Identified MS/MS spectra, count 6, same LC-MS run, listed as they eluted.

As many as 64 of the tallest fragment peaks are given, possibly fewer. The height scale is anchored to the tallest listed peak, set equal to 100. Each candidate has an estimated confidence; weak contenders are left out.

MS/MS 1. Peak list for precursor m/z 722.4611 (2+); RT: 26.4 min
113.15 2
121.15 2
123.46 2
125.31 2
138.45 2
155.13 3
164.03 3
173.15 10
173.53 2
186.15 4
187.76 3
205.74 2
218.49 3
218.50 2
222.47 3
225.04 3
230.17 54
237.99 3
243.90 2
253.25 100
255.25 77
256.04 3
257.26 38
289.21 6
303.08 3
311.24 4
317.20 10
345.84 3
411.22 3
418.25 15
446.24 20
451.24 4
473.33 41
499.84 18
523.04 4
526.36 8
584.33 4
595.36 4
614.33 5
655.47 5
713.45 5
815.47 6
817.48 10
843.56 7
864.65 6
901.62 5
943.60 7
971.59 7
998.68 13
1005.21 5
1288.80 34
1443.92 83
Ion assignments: 473.33 is y2; 901.62 is y4; 998.68 is y5; 499.84 is y5^2; 317.20 is b1; 446.24 is b2; 614.33 is b4; 971.59 is b5; 289.21 is a1; 418.25 is a2; 943.60 is a5; 713.45 is precursor-H2O^2; 1443.92 is precursor; 526.36 is int PAK(+229.16); 230.17 is whole tag
Leading candidate: (+229.16)-SEPAK(+229.16)PK(+229.16), near certain
Modified residues: a TMT 6/10/11-plex tag on the N-terminus, a TMT 6/10/11-plex tag on K5 and a TMT 6/10/11-plex tag on K7

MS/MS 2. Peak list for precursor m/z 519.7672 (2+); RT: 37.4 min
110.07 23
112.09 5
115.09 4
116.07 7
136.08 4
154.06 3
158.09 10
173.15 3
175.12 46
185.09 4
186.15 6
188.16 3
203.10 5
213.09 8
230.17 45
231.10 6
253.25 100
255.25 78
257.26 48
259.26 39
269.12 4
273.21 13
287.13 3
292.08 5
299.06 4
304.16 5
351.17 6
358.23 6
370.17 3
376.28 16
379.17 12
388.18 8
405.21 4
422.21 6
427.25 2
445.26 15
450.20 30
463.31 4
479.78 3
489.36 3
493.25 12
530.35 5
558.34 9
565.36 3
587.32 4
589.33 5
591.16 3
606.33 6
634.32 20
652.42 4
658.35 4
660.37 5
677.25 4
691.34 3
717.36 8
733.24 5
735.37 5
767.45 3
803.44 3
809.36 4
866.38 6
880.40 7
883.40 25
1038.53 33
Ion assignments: 175.12 is y1; 304.16 is y2; 405.21 is y3; 589.33 is y5; 660.37 is y6; 379.17 is b1; 450.20 is b2; 634.32 is b4; 735.37 is b5; 158.09 is y1-NH3; 287.13 is y2-NH3; 388.18 is y3-NH3; 717.36 is b5-H2O; 351.17 is a1; 422.21 is a2; 493.25 is a3; 606.33 is a4; 1038.53 is precursor; 112.09 is imm R-NH3; 230.17 is whole tag
Leading candidate: [+229.1629]-C[+45.9877]AAITER, very likely

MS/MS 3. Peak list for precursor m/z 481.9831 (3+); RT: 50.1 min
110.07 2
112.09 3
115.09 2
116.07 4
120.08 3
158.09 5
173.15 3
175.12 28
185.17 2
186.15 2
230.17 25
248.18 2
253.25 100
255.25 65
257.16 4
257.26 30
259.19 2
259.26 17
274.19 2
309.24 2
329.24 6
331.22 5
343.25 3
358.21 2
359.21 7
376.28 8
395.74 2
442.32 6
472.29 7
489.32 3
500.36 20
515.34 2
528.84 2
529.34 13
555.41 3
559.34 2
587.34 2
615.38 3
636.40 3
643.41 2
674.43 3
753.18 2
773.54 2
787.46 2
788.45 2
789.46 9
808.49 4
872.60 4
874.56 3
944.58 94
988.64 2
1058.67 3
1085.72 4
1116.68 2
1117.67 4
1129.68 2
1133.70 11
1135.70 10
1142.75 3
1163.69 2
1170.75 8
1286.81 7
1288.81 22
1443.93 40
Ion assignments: 175.12 is y1; 274.19 is y2; 500.36 is y4; 615.38 is y5; 1085.72 is y7; 359.21 is b1; 472.29 is b2; 944.58 is b4; 529.34 is b5^2; 1170.75 is b6; 158.09 is y1-NH3; 257.16 is y2-NH3; 331.22 is a1; 1142.75 is a6; 1443.93 is precursor; 112.09 is imm R-NH3; 230.17 is whole tag
Leading candidate: (+229.16)-EIK(+229.16)DILVR, near certain
Modified residues: a TMT 6/10/11-plex tag on the N-terminus and a TMT 6/10/11-plex tag on K3

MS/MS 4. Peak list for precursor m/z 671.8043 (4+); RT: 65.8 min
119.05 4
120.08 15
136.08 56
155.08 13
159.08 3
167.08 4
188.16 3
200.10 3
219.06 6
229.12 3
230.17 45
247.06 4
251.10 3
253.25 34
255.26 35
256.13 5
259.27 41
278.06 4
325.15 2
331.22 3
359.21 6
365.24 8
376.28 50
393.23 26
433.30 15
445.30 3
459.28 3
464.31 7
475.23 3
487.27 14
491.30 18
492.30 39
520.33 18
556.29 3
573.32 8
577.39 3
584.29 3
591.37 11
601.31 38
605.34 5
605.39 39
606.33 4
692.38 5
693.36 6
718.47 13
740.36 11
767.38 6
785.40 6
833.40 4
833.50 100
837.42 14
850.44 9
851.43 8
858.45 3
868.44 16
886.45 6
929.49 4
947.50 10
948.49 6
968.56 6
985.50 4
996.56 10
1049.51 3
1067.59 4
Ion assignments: 376.28 is y1; 433.30 is y2; 520.33 is y3; 591.37 is y4; 740.36 is y5; 837.42 is y6; 359.21 is b1; 487.27 is b2; 601.31 is b3; 785.40 is b5; 886.45 is b6; 1049.51 is b7; 584.29 is b3-NH3; 767.38 is b5-H2O; 868.44 is b6-H2O; 331.22 is a1; 459.28 is a2; 573.32 is a3; 858.45 is a6; 120.08 is imm F; 136.08 is imm Y; 230.17 is whole tag
Leading candidate: [+229.1629]-EQNPSTYC[+45.9877]QASSEFPC[+45.9877]ASGK[+229.1629], very likely
Looks chimeric with: (+229.16)-YVLLDYAPGTSNDK(+229.16), 3+, precursor 672.04. Ions: 491.30 is y2; 492.30 is b2; 605.34 is y3; 605.39 is b3; 692.38 is y4; 718.47 is b4; 833.50 is b5; 850.44 is y6; 947.50 is y7; 996.56 is b6; 1067.59 is b7

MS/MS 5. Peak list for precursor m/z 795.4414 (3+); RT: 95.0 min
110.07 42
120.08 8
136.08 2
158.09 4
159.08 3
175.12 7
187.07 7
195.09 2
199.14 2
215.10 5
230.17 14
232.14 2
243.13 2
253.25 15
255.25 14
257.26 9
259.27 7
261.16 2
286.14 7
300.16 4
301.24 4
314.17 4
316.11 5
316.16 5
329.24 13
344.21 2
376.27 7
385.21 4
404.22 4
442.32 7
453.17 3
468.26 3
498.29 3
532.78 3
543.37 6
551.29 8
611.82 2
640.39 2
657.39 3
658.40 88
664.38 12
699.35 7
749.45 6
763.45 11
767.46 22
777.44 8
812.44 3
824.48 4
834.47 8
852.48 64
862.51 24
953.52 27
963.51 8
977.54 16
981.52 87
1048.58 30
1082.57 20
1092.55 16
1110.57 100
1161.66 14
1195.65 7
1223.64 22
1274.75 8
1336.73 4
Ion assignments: 175.12 is y1; 232.14 is y2; 404.22 is y4; 551.29 is y5; 664.38 is y6; 763.45 is y7; 862.51 is y8; 977.54 is y9; 1048.58 is y10; 1161.66 is y11; 1274.75 is y12; 329.24 is b1; 442.32 is b2; 543.37 is b3; 658.40 is b4; 852.48 is b6; 981.52 is b7; 1110.57 is b8; 1223.64 is b9; 1336.73 is b10; 158.09 is y1-NH3; 316.16 is y3-NH3; 640.39 is b4-H2O; 777.44 is b5-H2O; 834.47 is b6-H2O; 963.51 is b7-H2O; 1092.55 is b8-H2O; 301.24 is a1; 824.48 is a6; 953.52 is a7; 1082.57 is a8; 1195.65 is a9; 159.08 is int TG; 187.07 is int GE; 195.09 is int HG; 199.14 is int VV; 215.10 is int DV; 243.13 is int EL; 261.16 is int LF; 286.14 is int ADV; 300.16 is int IAD; 314.17 is int DVV; 316.11 is int GEE; 385.21 is int ADVV; 453.17 is int HGEE; 110.07 is imm H; 120.08 is imm F; 230.17 is whole tag
Leading candidate: (+229.16)-VITDHGEELIADVVLFATGR, near certain
Modified residues: a TMT 6/10/11-plex tag on the N-terminus

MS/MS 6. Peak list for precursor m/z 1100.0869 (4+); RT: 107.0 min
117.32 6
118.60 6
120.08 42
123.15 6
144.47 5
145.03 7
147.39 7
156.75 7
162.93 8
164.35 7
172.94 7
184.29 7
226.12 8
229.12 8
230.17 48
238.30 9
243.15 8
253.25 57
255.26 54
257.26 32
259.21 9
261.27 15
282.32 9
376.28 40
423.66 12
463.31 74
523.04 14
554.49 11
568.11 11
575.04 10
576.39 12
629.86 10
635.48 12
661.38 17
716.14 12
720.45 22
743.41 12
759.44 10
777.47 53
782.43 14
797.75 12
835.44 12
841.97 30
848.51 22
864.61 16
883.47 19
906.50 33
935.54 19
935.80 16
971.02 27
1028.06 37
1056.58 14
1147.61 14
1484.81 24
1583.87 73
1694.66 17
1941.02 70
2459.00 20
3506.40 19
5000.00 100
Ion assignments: 376.28 is y1; 463.31 is y2; 576.39 is y3; 720.45 is y5; 777.47 is y6; 848.51 is y7; 935.54 is y8; 835.44 is b5; 661.38 is b7^2; 1484.81 is b8; 1583.87 is b9; 841.97 is b10^2; 906.50 is b11^2; 1941.02 is b12; 971.02 is b12^2; 229.12 is int VE; 120.08 is imm F; 230.17 is whole tag
Leading candidate: (+229.16)-LTFEDK(+229.16)EYVVEELTEDSFNGVDIALFSAGGSISK(+229.16), very likely
Modified residues: a TMT 6/10/11-plex tag on the N-terminus, a TMT 6/10/11-plex tag on K6 and a TMT 6/10/11-plex tag on K34

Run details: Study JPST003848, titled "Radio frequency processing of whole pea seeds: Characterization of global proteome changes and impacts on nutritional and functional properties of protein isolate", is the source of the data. organism=Lathyrus oleraceus subsp. oleraceus. Conditions of this sample: material: seed protein isolate. Protein cleavage by trypsin. The instrument used was Q Exactive.